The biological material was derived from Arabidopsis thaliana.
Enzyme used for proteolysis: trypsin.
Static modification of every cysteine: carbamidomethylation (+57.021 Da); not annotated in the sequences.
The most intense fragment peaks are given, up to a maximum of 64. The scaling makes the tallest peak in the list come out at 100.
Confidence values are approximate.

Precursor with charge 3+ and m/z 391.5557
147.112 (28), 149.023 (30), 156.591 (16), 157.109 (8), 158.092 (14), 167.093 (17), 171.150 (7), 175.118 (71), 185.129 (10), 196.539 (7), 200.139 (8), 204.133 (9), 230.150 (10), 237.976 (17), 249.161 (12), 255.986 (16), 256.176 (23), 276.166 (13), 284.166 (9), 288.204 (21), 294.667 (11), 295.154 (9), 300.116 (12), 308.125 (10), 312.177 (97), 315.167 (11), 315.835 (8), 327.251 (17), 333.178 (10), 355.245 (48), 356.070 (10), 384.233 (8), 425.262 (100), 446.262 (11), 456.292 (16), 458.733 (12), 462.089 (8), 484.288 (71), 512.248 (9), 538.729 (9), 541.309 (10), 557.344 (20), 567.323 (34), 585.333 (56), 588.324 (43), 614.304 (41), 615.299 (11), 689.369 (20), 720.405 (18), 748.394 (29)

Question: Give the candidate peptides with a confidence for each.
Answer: RVVETYIHR - confident, 99%

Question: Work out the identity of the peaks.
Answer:
425.262,y3
312.177,y2
175.118,y1
484.288,b4
585.333,b5
355.245,b3
588.324,y4
567.323,b5-18
748.394,b6
256.176,b2
689.369,y5
720.405,a6
327.251,a3
156.591,y2(2+)
456.292,a4
158.092,y1-17
294.667,y4(2+)
284.166,b5-18(2+)
295.154,y2-17
157.109,y1-18

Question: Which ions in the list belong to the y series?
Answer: y1, y2, y3, y4 and y5.